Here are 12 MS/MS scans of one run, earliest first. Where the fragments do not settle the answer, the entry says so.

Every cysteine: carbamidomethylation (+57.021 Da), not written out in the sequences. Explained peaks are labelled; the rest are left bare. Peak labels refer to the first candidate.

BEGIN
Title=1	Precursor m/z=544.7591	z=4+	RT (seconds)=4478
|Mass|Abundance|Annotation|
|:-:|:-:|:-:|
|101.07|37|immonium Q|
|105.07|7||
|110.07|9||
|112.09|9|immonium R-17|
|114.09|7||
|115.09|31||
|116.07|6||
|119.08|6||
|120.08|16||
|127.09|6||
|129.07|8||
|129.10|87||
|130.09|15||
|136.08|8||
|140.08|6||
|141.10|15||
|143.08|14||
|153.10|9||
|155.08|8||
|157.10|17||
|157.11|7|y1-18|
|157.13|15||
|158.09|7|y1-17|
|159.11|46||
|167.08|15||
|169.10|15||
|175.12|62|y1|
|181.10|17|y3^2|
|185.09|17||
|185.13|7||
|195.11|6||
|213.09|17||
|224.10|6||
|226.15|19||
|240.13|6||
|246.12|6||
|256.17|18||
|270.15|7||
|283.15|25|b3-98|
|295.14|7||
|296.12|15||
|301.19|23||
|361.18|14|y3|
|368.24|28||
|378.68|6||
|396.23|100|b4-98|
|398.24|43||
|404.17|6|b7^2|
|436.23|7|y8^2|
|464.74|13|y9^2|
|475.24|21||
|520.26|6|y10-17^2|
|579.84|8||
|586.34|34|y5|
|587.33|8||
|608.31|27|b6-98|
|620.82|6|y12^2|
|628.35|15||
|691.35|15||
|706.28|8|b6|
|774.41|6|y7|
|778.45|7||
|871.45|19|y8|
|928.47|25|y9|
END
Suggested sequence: RGS(+79.97)LPDTQPSQGPSTPKGER picked at isotope +1
How sure: highly likely
Mods: phosphorylation on S3
Monoisotopic mass: 2174.0117 Da

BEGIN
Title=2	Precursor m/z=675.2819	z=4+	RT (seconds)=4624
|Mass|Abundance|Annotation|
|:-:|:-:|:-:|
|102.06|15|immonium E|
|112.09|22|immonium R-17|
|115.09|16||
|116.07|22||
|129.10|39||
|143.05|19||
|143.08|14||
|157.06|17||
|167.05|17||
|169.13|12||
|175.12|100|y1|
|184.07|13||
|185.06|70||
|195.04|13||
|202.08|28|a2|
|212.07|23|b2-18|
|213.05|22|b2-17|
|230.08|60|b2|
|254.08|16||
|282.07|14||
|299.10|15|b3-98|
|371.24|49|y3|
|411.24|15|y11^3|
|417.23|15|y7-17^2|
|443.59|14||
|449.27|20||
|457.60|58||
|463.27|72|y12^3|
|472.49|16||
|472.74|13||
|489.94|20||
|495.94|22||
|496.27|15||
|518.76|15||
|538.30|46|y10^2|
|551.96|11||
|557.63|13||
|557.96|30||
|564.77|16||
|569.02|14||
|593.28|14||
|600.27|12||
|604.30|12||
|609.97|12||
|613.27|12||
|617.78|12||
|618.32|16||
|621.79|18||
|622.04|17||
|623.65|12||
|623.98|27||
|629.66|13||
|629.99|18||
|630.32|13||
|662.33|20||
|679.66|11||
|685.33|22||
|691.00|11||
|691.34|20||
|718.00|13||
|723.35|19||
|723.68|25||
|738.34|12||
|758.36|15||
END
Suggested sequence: DNS(+79.97)NSDS(+79.97)EGEDRRPAGPPREPVR picked at isotope +1
How sure: less likely
Next best: DNS(+79.97)NS(+79.97)DSEGEDRRPAGPPREPVR picked at isotope +1 - less likely; DNSNS(+79.97)DS(+79.97)EGEDRRPAGPPREPVR picked at isotope +1 - less likely

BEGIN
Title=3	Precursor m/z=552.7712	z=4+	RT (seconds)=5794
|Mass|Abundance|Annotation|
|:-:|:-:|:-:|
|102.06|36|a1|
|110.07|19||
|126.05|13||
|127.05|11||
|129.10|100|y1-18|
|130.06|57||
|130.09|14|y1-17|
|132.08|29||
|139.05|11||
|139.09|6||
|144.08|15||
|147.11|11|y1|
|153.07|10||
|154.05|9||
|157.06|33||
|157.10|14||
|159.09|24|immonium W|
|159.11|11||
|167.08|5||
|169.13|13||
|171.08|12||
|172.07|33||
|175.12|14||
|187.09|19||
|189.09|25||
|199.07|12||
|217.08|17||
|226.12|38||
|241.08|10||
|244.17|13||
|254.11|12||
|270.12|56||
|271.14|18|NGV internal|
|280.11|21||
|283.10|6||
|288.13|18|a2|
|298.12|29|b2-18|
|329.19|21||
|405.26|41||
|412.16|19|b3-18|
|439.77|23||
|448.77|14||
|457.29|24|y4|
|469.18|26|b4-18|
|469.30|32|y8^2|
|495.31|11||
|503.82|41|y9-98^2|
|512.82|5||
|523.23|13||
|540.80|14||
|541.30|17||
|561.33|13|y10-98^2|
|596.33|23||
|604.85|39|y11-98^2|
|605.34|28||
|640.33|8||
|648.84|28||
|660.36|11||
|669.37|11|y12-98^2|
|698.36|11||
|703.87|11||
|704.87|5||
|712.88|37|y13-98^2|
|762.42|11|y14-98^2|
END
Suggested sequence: EWNGVVSESDS(+79.97)PVKRPGRK picked at isotope +1
How sure: highly likely
Mods: phosphorylation on S11
Monoisotopic mass: 2206.0532 Da

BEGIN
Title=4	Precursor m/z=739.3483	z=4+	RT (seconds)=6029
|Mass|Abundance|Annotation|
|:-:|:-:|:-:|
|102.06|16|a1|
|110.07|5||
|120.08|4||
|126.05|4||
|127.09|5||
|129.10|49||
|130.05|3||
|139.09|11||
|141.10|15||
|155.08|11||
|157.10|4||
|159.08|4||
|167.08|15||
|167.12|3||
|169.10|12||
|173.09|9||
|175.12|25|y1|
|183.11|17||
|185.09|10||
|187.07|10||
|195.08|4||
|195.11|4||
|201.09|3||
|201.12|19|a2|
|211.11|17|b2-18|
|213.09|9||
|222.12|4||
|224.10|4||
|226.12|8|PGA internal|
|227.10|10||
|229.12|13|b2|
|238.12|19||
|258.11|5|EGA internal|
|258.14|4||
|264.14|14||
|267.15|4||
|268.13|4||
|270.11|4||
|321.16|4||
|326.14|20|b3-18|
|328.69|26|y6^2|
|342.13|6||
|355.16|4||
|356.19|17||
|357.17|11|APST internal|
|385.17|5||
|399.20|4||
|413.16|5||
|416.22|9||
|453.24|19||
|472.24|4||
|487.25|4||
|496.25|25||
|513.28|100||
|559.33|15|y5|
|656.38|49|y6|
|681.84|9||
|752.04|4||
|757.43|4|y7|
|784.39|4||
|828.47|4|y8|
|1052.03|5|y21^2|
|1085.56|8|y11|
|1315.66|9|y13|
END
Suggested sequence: EVDATS(+79.97)PAPSTSSTVKTEGAEATPGAQKR picked at isotope +1
How sure: more likely than not
Next best: EVDAT(+79.97)SPAPSTSSTVKTEGAEATPGAQKR picked at isotope +1 - less likely

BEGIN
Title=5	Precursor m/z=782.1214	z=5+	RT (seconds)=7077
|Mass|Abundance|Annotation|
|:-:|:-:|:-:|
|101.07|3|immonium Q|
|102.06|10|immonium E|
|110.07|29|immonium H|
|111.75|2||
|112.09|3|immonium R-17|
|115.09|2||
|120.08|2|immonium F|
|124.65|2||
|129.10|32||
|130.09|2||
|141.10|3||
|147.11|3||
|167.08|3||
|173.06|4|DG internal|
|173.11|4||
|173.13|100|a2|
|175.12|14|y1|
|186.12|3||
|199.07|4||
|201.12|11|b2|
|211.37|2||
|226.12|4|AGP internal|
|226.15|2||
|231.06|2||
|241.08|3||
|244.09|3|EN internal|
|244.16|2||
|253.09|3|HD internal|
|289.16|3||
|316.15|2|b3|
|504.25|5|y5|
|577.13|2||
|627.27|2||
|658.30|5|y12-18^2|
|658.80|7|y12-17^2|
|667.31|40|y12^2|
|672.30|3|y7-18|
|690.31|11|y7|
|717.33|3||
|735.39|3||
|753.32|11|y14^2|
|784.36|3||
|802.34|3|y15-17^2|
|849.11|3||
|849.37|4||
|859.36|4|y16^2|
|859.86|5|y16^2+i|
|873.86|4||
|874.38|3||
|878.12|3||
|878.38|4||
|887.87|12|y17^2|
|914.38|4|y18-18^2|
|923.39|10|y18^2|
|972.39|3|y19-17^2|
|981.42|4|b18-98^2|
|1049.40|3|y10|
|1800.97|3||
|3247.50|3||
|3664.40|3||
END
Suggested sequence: SLDGAEFS(+79.97)RPAS(+79.97)VSENHDAGPDGDKRDEDGESGGQR picked at isotope +2
How sure: less likely
Next best: SLDGAEFS(+79.97)RPASVS(+79.97)ENHDAGPDGDKRDEDGESGGQR picked at isotope +2 - less likely; SLDGAEFSRPAS(+79.97)VS(+79.97)ENHDAGPDGDKRDEDGESGGQR picked at isotope +2 - less likely

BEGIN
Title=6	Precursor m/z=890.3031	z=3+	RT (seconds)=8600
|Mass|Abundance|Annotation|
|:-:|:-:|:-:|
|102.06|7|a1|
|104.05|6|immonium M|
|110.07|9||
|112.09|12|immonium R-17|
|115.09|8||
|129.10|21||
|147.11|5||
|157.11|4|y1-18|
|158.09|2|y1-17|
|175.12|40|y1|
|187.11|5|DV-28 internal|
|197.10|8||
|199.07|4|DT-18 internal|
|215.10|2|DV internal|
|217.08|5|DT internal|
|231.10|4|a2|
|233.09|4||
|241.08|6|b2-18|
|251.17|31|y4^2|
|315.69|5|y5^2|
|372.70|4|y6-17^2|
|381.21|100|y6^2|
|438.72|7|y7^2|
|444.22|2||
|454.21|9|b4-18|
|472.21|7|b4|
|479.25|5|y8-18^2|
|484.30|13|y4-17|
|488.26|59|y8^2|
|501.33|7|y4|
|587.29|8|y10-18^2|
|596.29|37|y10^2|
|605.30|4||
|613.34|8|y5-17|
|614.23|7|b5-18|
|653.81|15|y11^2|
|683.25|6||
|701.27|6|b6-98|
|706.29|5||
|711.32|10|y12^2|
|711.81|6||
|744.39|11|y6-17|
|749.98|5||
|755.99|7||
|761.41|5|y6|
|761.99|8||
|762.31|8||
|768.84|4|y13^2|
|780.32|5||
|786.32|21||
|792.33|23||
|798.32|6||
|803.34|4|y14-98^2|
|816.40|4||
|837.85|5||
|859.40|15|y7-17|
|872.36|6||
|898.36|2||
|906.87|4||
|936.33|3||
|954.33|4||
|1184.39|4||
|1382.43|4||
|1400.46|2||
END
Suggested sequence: EEGRCS(+79.97)S(+79.97)S(+79.97)DDDTDVDMEGLRR
How sure: almost certain
Mods: phosphorylation on S6, phosphorylation on S7 and phosphorylation on S8
Monoisotopic mass: 2667.8857 Da

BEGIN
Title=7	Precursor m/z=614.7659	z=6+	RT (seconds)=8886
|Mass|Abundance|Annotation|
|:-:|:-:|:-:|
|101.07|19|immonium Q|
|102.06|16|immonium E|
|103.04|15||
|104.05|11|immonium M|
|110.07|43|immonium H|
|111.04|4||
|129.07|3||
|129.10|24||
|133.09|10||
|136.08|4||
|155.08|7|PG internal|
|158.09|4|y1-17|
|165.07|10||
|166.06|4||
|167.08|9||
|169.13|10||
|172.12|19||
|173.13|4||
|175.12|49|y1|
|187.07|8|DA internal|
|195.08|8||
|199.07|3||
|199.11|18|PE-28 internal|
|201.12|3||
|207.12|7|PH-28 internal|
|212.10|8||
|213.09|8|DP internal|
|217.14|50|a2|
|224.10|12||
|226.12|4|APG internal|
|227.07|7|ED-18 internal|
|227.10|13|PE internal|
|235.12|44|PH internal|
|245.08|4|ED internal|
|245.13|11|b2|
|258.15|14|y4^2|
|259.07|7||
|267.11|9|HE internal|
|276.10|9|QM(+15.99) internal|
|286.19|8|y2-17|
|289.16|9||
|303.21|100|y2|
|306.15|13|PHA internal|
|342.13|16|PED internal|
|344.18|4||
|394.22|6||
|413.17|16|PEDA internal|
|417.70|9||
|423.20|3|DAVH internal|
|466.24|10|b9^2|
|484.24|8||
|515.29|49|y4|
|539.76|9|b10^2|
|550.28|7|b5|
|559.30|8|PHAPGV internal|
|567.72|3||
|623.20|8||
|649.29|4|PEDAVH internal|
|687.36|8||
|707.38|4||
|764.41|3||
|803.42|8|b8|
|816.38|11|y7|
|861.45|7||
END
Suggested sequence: MLPHAPGVQM(+15.99)QAIPEDAVHEDS(+79.97)GDEDGEDPDKR picked at isotope +2
How sure: highly likely
Mods: oxidation on M10 and phosphorylation on S22
Monoisotopic mass: 3680.5396 Da

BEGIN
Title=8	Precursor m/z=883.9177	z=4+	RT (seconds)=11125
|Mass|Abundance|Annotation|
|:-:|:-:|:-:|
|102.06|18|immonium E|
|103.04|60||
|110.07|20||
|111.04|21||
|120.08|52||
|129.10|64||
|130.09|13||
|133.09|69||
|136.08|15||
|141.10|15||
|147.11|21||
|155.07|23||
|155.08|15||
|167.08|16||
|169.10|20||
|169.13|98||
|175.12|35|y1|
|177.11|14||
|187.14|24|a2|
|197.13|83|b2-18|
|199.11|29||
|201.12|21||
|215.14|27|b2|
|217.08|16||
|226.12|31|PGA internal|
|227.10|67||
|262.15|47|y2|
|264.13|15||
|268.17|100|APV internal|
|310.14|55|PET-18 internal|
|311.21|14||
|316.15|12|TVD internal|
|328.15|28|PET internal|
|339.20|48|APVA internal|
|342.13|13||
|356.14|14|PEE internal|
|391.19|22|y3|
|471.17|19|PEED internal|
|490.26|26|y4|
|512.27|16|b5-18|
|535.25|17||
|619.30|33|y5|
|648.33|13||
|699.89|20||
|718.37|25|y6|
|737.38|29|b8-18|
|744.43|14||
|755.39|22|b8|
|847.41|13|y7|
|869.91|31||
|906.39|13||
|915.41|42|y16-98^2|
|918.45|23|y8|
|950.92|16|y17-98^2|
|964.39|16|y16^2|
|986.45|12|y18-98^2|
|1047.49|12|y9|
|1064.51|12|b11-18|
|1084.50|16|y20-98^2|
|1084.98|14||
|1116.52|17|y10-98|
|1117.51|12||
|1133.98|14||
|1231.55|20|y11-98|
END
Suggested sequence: LTVDTPGAPETLAPVAAPEEDKDS(+79.97)EAEVEVESR picked at isotope +1
How sure: almost certain
Mods: phosphorylation on S24
Monoisotopic mass: 3530.6189 Da

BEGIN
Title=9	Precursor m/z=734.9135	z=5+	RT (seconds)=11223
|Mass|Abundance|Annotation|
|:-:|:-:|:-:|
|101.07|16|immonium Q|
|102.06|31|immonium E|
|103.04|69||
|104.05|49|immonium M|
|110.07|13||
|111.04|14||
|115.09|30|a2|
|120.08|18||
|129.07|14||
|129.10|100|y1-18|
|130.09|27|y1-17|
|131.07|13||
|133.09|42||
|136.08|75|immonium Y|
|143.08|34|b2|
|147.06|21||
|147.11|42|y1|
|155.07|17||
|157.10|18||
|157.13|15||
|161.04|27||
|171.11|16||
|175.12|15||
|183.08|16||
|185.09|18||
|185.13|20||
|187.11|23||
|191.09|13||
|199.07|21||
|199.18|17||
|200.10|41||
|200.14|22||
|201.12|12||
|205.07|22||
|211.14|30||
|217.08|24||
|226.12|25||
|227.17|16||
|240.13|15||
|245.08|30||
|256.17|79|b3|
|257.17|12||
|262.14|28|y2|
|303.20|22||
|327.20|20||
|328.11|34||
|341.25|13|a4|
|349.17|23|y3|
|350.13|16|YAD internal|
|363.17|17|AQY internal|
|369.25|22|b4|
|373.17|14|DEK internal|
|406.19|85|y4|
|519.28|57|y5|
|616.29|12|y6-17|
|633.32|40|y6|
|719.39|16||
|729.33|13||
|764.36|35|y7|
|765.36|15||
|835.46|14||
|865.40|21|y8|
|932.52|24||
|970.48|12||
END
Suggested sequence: AALLAQYADVT(+79.97)DEEDEADEKDDSGATTMNIGSDK picked at isotope +2
How sure: about even
Next best: AALLAQYADVTDEEDEADEKDDS(+79.97)GATTMNIGSDK picked at isotope +2 - less likely; AALLAQY(+79.97)ADVTDEEDEADEKDDSGATTMNIGSDK picked at isotope +2 - less likely; AALLAQYADVTDEEDEADEKDDSGAT(+79.97)TMNIGSDK picked at isotope +2 - less likely

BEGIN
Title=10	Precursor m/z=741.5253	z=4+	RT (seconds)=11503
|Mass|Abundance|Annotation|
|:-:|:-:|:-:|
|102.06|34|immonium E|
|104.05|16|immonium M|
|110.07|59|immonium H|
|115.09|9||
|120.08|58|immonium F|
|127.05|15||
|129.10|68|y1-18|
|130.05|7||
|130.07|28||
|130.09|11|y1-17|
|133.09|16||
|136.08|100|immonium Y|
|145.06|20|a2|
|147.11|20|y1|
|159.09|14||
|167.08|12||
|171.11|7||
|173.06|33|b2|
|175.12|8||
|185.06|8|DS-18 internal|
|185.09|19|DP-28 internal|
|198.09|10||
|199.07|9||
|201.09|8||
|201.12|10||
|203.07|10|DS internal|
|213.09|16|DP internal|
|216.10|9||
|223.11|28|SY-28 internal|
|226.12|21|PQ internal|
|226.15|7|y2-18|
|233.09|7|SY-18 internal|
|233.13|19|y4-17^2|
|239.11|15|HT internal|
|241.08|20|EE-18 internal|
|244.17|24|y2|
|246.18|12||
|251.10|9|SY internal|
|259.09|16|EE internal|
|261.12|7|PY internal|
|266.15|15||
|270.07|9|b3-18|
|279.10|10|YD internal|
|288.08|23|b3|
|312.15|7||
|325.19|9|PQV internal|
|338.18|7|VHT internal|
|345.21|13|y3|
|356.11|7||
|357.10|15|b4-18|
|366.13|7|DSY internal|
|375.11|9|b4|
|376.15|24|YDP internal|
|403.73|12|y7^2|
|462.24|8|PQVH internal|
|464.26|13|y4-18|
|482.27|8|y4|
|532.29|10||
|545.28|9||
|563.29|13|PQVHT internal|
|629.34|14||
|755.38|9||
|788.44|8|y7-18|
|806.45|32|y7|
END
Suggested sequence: DGDSYDPYDFS(+79.97)DT(+79.97)EEEMPQVHTPK picked at isotope +1
How sure: less likely
Next best: DGDSYDPY(+79.97)DFS(+79.97)DTEEEMPQVHTPK picked at isotope +1 - less likely; DGDSY(+79.97)DPYDFS(+79.97)DTEEEMPQVHTPK picked at isotope +1 - less likely; DGDSYDPY(+79.97)DFSDT(+79.97)EEEMPQVHTPK picked at isotope +1 - less likely

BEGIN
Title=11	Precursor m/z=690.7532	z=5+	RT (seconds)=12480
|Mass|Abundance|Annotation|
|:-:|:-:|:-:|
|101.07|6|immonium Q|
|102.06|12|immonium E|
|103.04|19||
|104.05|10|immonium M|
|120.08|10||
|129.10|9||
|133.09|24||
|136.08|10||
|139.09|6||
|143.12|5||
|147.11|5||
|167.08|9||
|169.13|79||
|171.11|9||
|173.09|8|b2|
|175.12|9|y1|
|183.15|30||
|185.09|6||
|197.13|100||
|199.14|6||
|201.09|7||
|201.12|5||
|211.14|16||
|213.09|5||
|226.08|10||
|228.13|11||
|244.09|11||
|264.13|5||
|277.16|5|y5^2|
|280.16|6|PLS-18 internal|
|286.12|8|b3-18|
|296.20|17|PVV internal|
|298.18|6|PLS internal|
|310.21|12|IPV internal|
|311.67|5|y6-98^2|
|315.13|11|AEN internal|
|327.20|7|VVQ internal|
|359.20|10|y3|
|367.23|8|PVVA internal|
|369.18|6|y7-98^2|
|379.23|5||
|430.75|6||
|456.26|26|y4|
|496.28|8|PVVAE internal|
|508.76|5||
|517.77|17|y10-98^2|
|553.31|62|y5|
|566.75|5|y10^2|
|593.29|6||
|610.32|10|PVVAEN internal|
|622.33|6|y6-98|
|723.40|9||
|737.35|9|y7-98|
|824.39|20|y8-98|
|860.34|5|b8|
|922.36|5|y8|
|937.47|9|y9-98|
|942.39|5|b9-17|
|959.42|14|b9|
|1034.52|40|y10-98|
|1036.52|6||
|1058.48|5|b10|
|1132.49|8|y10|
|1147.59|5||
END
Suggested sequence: ATMAQNENVVVQPVVAENIPVIPLSDS(+79.97)PPPSR picked at isotope +1
How sure: highly likely
Mods: phosphorylation on S27
Monoisotopic mass: 3447.7109 Da

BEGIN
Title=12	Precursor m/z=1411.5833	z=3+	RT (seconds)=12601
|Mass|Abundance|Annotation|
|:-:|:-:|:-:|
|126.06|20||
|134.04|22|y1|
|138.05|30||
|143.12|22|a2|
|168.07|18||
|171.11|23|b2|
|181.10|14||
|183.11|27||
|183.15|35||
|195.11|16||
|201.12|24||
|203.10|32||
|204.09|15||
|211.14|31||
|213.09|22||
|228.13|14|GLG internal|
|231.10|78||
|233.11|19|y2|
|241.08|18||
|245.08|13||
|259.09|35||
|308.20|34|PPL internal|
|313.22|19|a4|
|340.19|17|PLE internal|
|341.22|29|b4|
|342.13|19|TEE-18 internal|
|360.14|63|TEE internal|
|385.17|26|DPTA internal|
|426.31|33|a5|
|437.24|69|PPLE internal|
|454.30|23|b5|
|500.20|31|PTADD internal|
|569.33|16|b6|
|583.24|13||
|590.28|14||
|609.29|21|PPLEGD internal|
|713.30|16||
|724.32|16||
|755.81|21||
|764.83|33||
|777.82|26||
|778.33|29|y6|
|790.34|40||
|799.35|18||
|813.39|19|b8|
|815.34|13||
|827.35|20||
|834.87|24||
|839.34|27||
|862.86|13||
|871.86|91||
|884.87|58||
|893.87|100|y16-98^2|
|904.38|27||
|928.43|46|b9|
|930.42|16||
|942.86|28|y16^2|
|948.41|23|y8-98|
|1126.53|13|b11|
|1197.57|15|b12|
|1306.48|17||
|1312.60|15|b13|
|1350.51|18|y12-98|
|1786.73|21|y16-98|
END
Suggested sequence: LGLGIDEDDPTADDTSAAVTEEMPPLEGDDDTS(+79.97)RMEEVD picked at isotope +2
How sure: more likely than not
Next best: LGLGIDEDDPTADDTSAAVTEEMPPLEGDDDT(+79.97)SRMEEVD picked at isotope +2 - less likely

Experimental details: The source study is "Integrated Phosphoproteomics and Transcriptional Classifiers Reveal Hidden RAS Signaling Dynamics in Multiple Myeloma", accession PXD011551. Sample from Homo sapiens. Cells lysed in guanidine HCl, trypsin digested, desalted on C18, phosphopeptides enriched by Fe3+-IMAC; nanoLC 3.5 h gradient on C18, Q Exactive Plus, data-dependent HCD, label-free. Protease used: trypsin. Precursors were fragmented using HCD; instrument: Q Exactive Plus.